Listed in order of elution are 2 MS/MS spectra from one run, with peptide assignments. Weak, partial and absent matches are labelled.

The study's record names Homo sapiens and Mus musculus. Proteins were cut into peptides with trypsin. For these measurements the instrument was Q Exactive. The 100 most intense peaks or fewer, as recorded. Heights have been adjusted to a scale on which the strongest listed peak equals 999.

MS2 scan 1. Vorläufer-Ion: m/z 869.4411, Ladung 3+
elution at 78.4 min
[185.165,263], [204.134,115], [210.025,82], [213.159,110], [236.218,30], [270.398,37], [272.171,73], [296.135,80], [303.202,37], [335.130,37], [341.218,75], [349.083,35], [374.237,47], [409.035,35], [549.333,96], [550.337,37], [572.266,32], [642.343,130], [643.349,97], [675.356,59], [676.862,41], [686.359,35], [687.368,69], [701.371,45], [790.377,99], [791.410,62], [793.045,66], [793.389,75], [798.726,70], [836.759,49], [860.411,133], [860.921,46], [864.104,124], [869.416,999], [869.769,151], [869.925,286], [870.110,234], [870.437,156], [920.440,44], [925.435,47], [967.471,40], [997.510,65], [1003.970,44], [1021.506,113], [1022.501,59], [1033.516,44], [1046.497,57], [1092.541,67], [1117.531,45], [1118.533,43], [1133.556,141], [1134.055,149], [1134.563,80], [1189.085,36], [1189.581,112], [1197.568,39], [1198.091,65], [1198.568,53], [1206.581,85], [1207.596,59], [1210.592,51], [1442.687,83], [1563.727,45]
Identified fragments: [(185.165, "a2+"), (204.134, "y2+"), (213.159, "b2+"), (303.202, "y3+"), (341.218, "b3+"), (374.237, "y4+"), (642.343, "b12-H2O++"), (791.410, "y8+"), (798.726, "y23+++"), (920.440, "y9+"), (1021.506, "y10+"), (1022.501, "y10+ iso1"), (1092.541, "y11+"), (1133.556, "y22++"), (1134.055, "y22++ iso1"), (1134.563, "y22++ iso2"), (1189.085, "y23-NH3++"), (1197.568, "y23++"), (1206.581, "y12+")]
Leading candidate: VIQSADSKTKENVNATENCISAVGK 90%
Chemical formula: C107H184N32O41S; Matched intensity: 29%; From protein: Importin-5 (IPO5, O00410); Measured neutral mass: 2605.301 Da

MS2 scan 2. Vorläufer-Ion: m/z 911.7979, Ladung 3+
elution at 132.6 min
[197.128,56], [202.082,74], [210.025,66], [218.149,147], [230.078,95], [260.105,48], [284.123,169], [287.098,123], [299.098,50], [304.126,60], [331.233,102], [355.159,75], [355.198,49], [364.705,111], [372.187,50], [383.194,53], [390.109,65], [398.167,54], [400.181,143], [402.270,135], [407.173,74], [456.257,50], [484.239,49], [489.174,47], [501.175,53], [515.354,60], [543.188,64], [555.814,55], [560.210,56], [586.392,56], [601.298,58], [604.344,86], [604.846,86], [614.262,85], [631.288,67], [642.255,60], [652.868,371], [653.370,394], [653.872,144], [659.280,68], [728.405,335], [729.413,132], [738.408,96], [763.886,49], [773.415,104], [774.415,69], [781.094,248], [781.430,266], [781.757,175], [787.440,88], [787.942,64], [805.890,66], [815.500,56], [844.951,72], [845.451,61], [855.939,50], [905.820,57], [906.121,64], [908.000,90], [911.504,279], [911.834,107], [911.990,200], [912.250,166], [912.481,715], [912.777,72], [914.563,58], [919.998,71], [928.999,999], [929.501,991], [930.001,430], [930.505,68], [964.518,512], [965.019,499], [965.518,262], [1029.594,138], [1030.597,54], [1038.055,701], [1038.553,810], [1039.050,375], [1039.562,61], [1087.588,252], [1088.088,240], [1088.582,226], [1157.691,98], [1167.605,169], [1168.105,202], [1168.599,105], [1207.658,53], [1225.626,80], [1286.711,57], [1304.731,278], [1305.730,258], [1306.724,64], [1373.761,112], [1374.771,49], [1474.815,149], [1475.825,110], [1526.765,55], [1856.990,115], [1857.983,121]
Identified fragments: [(202.082, "int(N(+0.98)N-CO)"), (218.149, "y2+"), (230.078, "int(N(+0.98)N)"), (260.105, "int(C(+57.02)V)"), (284.123, "int(PAD)"), (287.098, "int(GN(+0.98)N)"), (331.233, "y3+"), (355.159, "int(APAD)"), (372.187, "a4+"), (383.194, "int(PADV)"), (390.109, "int(N(+0.98)NC(+57.02))"), (400.181, "b4+"), (402.270, "y4+"), (407.173, "int(C(+57.02)VF)"), (484.239, "int(PADVT)"), (489.174, "int(N(+0.98)NC(+57.02)V)"), (515.354, "y5+"), (543.188, "b5-NH3+"), (560.210, "b5+"), (586.392, "y6+"), (631.288, "a6+"), (642.255, "b6-NH3+"), (659.280, "b6+"), (787.440, "y15++"), (787.942, "y15++ iso1"), (815.500, "y8+"), (844.951, "y16++"), (845.451, "y16++ iso1"), (906.121, "p-NH3+++"), (914.563, "y9+"), (919.998, "y18-H2O++"), (928.999, "y18++"), (929.501, "y18++ iso1"), (930.001, "y18++ iso2"), (930.505, "y18++ iso3"), (964.518, "y19++"), (965.019, "y19++ iso1"), (965.518, "y19++ iso2"), (1029.594, "y10+"), (1030.597, "y10+ iso1"), (1038.055, "y20++"), (1038.553, "y20++ iso1"), (1039.050, "y20++ iso2"), (1087.588, "y21++"), (1088.088, "y21++ iso1"), (1088.582, "y21++ iso2"), (1157.691, "y11+"), (1167.605, "y22++"), (1168.105, "y22++ iso1"), (1168.599, "y22++ iso2"), (1373.761, "y13+"), (1374.771, "y13+ iso1"), (1474.815, "y14+"), (1475.825, "y14+ iso1"), (1856.990, "y18+"), (1857.983, "y18+ iso1")]
Leading candidate: LGN(+0.98)NC(+57.02)VFAPADVTSEKDVQTALALAK 60% / LGNN(+0.98)C(+57.02)VFAPADVTSEKDVQTALALAK 35%
From protein: 3-hydroxyacyl-CoA dehydrogenase type-2 (HSD17B10, Q99714); Measured neutral mass: 2732.372 Da